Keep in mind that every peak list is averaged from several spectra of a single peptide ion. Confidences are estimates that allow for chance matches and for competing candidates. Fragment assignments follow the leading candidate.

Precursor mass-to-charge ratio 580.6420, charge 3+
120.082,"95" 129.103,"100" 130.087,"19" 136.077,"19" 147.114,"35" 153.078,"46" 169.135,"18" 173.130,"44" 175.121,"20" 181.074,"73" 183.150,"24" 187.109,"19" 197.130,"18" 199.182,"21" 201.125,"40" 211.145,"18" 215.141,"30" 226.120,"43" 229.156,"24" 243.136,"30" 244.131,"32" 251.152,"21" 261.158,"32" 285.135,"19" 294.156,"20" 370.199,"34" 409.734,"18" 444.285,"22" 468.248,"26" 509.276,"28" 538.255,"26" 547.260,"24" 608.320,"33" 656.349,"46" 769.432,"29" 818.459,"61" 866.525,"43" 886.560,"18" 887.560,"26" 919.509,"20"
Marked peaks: 147.114 y1 | 261.158 y2 | 509.276 y4 | 656.349 y5 | 769.432 y6 | 181.074 b1 | 129.103 y1-H2O | 130.087 y1-NH3 | 244.131 y2-NH3 | 370.199 b6-H2O²⁺ | 153.078 a1 | 120.082 imm. F
Rank 1: (carb)-HFTLKSDVLFTFNK
Reliability: 0.75
Also possible: HFTLK(carb)SDVLFTFNK, 0.15

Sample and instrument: Taxon: Escherichia coli. Dissociation method: HCD.